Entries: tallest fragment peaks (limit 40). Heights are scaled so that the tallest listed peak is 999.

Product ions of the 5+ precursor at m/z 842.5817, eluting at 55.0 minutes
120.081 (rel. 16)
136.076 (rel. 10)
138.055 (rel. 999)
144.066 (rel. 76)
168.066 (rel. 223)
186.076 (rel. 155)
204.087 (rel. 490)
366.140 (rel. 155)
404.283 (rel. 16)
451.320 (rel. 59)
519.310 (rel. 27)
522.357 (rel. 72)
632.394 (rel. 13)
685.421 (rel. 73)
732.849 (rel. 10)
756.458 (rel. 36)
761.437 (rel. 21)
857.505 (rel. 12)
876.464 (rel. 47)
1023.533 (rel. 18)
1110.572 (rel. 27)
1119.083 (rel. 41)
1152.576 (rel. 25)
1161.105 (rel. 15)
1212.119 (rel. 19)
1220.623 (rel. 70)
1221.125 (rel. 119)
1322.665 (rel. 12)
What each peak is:
  120.081 imm. F
  136.076 imm. Y
  138.055 ox HexNAc fragment
  144.066 ox HexNAc fragment
  168.066 ox HexNAc-2H2O
  186.076 ox HexNAc-H2O
  204.087 ox HexNAc
  366.140 ox HexHexNAc
  404.283 b(1)
  451.320 y(1)
  519.310 b(2)
  522.357 y(2)
  632.394 b(3)
  685.421 y(3)
  756.458 y(4)
  761.437 b(4)
  857.505 y(5)
  876.464 b(5)
  1023.533 b(6)
  1119.083 Y0^2
  1152.576 b(7)
  1220.623 Y1^2
  1221.125 Y1^2 iso1
Top candidate: (+304.21)-VDLEDFENNTAYAK(+304.21), glycosylated (about 1972 Da of glycan, composition uncertain), probability 90%

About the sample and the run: The sample was obtained from Homo sapiens. Sample details: material: aortic valve leaflet; extract: guanidine HCl extract, glycopeptide enriched (HILIC-Z); multiplexed groups: control valve, noncalcified and calcified regions of diseased valve, pooled reference. The protease used was trypsin. Spectra were recorded on Orbitrap Ascend using HCD fragmentation.